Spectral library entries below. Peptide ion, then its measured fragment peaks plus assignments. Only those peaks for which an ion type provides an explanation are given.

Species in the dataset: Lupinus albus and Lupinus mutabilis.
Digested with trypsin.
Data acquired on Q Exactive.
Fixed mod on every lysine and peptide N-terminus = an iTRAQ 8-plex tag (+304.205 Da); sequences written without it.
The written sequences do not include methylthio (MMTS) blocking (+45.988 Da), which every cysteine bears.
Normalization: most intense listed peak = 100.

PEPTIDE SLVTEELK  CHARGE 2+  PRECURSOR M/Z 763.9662
451.318 / 100 = y1
392.246 / 61 = b1
604.398 / 61 = b3
505.327 / 51 = b2
923.535 / 45 = y5
963.531 / 39 = b6
754.958 / 38 = precursor-18^2+
1076.618 / 36 = b7
834.490 / 23 = b5
1135.689 / 22 = y7
1022.605 / 21 = y6
487.322 / 17 = b2-18
822.482 / 13 = y4
687.436 / 10 = b4-18
Match probability: 99%

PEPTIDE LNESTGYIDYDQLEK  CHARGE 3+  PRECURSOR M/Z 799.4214
136.078 / 100 = immonium Y
451.318 / 87 = y1
622.304 / 57 = y13^3+
418.292 / 34 = b1
580.363 / 34 = y2
906.484 / 33 = b6
1069.546 / 29 = b7
1297.653 / 20 = b9
693.444 / 18 = y3
661.386 / 15 = b3
1041.551 / 11 = a7
821.502 / 9 = y4
748.407 / 9 = b4
562.357 / 9 = y2-18
849.462 / 9 = b5
936.521 / 7 = y5
Match probability: 99%

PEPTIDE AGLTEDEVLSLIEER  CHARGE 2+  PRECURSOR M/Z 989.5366
1602.819 / 100 = y14
376.249 / 91 = b1
1432.719 / 64 = y12
1087.599 / 51 = y9
980.530 / 46 = precursor-18^2+
546.348 / 43 = b3
175.121 / 39 = y1
891.470 / 30 = b6
1331.669 / 25 = y11
1020.511 / 24 = b7
1202.626 / 24 = y10
1545.812 / 24 = y13
958.559 / 21 = y8
518.359 / 20 = a3
746.408 / 19 = y6
859.492 / 19 = y7
1119.583 / 19 = b8
1232.674 / 15 = b9
776.444 / 13 = b5
647.405 / 11 = b4
348.255 / 10 = a1
659.370 / 10 = y5
1319.698 / 8 = b10
1069.590 / 6 = y9-18
1584.806 / 5 = y14-18
Match probability: 99%